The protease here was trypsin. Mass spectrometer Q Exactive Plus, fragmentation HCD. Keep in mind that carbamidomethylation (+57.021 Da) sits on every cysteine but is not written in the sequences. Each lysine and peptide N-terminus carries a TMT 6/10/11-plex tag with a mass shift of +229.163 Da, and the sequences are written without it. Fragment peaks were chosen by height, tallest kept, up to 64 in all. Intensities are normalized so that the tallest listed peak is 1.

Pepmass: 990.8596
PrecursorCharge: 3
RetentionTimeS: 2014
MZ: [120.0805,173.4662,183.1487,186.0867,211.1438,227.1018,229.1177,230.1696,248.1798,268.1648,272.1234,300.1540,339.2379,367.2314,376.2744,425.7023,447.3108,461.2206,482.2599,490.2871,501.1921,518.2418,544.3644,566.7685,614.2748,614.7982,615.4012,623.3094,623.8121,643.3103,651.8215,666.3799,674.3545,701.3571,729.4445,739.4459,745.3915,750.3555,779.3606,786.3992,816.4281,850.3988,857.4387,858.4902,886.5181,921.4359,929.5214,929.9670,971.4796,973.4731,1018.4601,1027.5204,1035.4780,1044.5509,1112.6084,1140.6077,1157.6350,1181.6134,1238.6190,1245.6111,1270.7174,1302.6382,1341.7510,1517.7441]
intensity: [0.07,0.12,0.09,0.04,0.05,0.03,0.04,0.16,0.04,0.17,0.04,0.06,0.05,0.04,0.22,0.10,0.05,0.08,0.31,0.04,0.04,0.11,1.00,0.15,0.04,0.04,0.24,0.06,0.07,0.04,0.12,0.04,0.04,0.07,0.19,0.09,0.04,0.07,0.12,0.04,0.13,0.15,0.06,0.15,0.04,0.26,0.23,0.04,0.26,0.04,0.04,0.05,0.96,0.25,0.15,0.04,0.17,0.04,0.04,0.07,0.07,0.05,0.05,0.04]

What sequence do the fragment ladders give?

Neutral mass 2969.557 Da (precursor m/z 990.8596, 3+).

y series from the C-terminal end, starting value H2O + H+ (19.018):
y1 376.2744: +357.2566 = K(+229.16)
y2 447.3108: +71.0364 = A
y3 544.3644: +97.0536 = P
y4 615.4012: +71.0368 = A
y5 729.4445: +114.0433 = N
y6 858.4902: +129.0457 = E
y7 929.5214: +71.0312 = A
y8 1044.5509: +115.0295 = D
y9 1157.6350: +113.0841 = L/I
y10 1270.7174: +113.0824 = L/I
y11 1341.7510: +71.0336 = A
Remainder from the last y ion to MH+: 1628.81 = a gap, left open

b ladder from the N-terminus, baseline proton = 1.007:
b2 490.2871: +489.2798 = a gap that could be L/I + M(+15.99), or P + Y, after taking off the terminal +229.16
b4 779.3606: +289.0735 = a gap that could be C(+57.02) + E
b5 850.3988: +71.0382 = A
b6 921.4359: +71.0371 = A
b7 1035.4780: +114.0421 = N
b9 1245.6111: +210.1331 = a gap that could be L/I + P
b10 1302.6382: +57.0271 = G

Given the precursor mass, the b ion at 1302.6382 and the y ion at 1341.7510 break bonds that are 327.18 apart: a gap, left open

Result: (489.2798 Da)(289.0735 Da)AAN(210.1331 Da)G(327.18 Da)ALLDAENAPAK, incomplete where a mass is shown. Each L may be isoleucine.

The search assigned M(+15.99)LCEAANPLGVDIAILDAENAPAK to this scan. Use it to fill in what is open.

(+229.16)-M(+15.99)L accounts for the 489.2798 gap (calc. 489.282).
C(+57.02)E accounts for the 289.0735 gap (calc. 289.073).
PL accounts for the 210.1331 gap (calc. 210.137).
VDI accounts for the 327.18 gap (calc. 327.179).
The whole peptide comes to 2969.561 Da, against 2969.557 measured.

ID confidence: high
Identified fragments:
- 183.1487: int. PL-CO
- 186.0867: int. AN
- 211.1438: int. PL
- 229.1177: int. DI
- 230.1696: cleaved tag
- 268.1648: int. PLG
- 272.1234: int. EAA
- 300.1540: int. DIA
- 367.2314: int. PLGV
- 376.2744: y(1)
- 447.3108: y(2)
- 482.2599: int. PLGVD
- 490.2871: b(2)
- 544.3644: y(3)
- 615.4012: y(4)
- 729.4445: y(5)
- 779.3606: b(4)
- 786.3992: b(5)-CH4SO
- 850.3988: b(5)
- 857.4387: b(6)-CH4SO
- 858.4902: y(6)
- 921.4359: b(6)
- 929.5214: y(7)
- 971.4796: b(7)-CH4SO
- 1018.4601: b(7)-NH3
- 1027.5204: y(8)-NH3
- 1035.4780: b(7)
- 1044.5509: y(8)
- 1140.6077: y(9)-NH3
- 1157.6350: y(9)
- 1181.6134: b(9)-CH4SO
- 1245.6111: b(9)
- 1270.7174: y(10)
- 1302.6382: b(10)
- 1341.7510: y(11)